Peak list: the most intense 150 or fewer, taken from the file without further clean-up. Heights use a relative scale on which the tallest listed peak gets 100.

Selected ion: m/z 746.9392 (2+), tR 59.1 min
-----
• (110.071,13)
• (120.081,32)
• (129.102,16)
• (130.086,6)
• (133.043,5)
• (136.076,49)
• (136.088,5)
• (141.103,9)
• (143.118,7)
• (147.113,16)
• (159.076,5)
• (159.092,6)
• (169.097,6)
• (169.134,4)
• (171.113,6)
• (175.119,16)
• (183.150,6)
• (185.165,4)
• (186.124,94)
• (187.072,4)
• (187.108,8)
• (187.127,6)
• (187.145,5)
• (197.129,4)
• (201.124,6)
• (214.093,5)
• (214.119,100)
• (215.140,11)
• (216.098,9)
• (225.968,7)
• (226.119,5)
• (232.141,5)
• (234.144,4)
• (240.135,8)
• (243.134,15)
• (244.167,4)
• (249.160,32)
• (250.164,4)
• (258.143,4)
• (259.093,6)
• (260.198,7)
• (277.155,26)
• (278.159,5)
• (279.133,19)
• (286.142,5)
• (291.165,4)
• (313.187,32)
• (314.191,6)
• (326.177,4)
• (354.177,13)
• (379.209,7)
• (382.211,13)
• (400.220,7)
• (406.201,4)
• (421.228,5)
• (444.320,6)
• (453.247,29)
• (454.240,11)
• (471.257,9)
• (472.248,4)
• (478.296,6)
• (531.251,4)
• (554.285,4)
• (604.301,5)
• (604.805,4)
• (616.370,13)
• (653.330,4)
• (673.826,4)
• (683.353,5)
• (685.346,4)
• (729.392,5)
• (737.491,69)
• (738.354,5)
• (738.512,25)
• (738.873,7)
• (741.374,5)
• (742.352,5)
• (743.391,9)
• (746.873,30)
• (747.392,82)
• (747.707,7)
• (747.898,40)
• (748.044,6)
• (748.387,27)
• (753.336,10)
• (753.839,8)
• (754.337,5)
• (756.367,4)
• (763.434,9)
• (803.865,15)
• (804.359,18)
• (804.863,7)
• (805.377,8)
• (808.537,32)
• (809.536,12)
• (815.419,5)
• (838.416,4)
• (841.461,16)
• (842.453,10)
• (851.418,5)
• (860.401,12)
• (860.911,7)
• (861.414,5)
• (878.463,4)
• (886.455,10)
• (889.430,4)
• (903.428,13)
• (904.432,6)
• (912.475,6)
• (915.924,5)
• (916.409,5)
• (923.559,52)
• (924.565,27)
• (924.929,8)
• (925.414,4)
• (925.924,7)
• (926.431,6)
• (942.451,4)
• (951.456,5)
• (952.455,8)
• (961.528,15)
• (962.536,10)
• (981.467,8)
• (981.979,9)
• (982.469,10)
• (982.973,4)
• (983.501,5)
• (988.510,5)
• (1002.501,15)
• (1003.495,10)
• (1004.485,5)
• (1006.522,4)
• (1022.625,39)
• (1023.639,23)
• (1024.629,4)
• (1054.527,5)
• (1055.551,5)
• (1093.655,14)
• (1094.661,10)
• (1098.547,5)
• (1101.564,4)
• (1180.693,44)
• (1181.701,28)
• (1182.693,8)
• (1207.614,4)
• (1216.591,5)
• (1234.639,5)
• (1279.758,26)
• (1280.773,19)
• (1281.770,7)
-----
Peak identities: y1-H2O = 129.102, y1-NH3 = 130.086, int(AP-CO) = 141.103, int(AV-CO) = 143.118, y1 = 147.113, int(SA) = 159.076, int(AP) = 169.097, int(PV-CO) = 169.134, int(AV) = 171.113, a2 = 186.124, int(DA) = 187.072, int(VS) = 187.108, a2 isotope = 187.127, int(PV) = 197.129, b2 = 214.119, int(VSA-H2O) = 240.135, int(VSA) = 258.143, y2 = 260.198, int(AVD) = 286.142, b3 = 313.187, b3 isotope = 314.191, b4-H2O = 382.211, b4 = 400.220, y4 = 444.320, b5-H2O = 453.247, b5 = 471.257, b7 = 685.346, y7 = 737.491, y8 = 808.537, y8 isotope = 809.536, y9 = 923.559, y9 isotope = 924.565, y10 = 1022.625, y11 = 1093.655, y11 isotope = 1094.661, y12 = 1180.693, y12 isotope = 1181.701, y13 = 1279.758
Match: [+57.0215]-GVVSAVDAPPVALLK (70%) / other (30%)

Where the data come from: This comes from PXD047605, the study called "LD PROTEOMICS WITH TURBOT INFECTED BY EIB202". The sample derives from Scophthalmus maximus. Turbot were injected intraperitoneally with PBS, live Edwardsiella piscicida EIB202, or inactivated EIB202 to test how immune stimulation changes the liver lipid droplet proteome. Liver lipid droplets were isolated 48 hours after injection and analysed by label-free quantitative proteomics. Sample details: material: liver lipid droplets; time: 48 hours post-injection; treatment: PBS injection (control). Protein cleavage by trypsin. The mass spectrometer used was Q Exactive HF, with HCD as the fragmentation method.